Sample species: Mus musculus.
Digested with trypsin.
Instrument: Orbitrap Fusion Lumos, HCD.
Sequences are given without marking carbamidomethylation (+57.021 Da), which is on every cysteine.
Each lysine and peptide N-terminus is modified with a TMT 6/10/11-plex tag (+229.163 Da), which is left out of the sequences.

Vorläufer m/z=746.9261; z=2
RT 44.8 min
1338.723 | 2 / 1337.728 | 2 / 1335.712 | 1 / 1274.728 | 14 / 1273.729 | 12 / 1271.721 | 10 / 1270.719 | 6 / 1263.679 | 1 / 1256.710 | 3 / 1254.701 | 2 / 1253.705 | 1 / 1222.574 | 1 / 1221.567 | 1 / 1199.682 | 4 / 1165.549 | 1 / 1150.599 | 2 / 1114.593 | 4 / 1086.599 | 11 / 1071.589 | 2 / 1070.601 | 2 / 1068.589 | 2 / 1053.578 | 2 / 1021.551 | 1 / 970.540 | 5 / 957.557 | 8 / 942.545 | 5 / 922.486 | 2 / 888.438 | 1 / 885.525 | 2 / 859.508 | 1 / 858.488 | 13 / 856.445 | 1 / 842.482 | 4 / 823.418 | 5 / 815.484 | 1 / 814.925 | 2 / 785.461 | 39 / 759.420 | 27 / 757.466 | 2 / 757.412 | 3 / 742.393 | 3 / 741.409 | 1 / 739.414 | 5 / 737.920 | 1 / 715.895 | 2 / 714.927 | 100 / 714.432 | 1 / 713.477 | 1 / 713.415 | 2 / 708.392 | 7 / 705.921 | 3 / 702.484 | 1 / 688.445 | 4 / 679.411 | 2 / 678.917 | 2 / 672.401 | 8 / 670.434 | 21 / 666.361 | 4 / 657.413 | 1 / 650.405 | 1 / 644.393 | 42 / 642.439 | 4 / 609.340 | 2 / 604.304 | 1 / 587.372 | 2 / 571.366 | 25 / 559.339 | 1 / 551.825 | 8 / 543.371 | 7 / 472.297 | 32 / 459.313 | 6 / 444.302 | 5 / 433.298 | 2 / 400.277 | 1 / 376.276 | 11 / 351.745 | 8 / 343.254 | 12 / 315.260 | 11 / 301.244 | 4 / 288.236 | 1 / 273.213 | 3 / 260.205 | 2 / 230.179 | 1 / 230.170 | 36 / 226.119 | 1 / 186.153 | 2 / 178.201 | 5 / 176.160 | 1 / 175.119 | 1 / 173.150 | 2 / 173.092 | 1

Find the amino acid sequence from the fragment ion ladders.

Precursor: m/z 746.9261; charge: 2+; neutral mass: 1491.838 Da.

For the y series, read from the C-terminus and start from water plus a proton (19.018):
y1 376.276: +357.258 = K(+229.16)
y(n) 708.392: +332.116 = an unresolved gap
y(n) 823.418: +115.026 = a gap consistent with D
y(n) 922.486: +99.068 = V
y(n) 1021.551: +99.065 = V
y(n) 1150.599: +129.048 = E
MH+ exceeds the last y ion by 342.25, corresponding to L/I with the terminal +229.16

b ladder, read from the N-terminal end, beginning with a proton (1.007):
b1 343.254: +342.247 = L/I with the terminal +229.16
b2 472.297: +129.043 = E
b3 571.366: +99.069 = V
b4 670.434: +99.068 = V
b5 785.461: +115.027 = a gap consistent with D
b6 842.482: +57.021 = G
b7 970.540: +128.058 = Q
Difference between MH+ less water and the last b ion: 504.29 = tentatively K(+229.16) + M(+15.99), order unknown

From b 970.540, y 376.276 and the neutral mass: 147.04 = M(+15.99)

Together the steps give LEVV[115.027 Da]GQM[Oxidation]K, with each open stretch written as its mass. L stands for leucine or isoleucine, which have the same mass.

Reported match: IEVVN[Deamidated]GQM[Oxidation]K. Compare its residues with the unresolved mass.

115.027 = N[Deamidated] (calculated 115.027)
Peptide mass: 1491.837 Da (calculated).

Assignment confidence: almost certain, 99%
Ion assignments:
cleaved tag	230.170
a1	315.260
b1	343.254
y1	376.276
a2	444.302
y2-CH4SO	459.313
b2	472.297
a3	543.371
b3	571.366
y3-CH4SO	587.372
a4	642.439
y4-CH4SO	644.393
b4	670.434
y4	708.392
precursor-CH4SO 2+	714.927
precursor-H2O 2+	737.920
a5	757.466
y5-CH4SO	759.420
b5	785.461
y5	823.418
b6	842.482
y6-CH4SO	858.488
y6	922.486
a7	942.545
y7-CH4SO	957.557
b7	970.540
y7	1021.551
b8-CH4SO	1053.578
y8-CH4SO	1086.599
y8	1150.599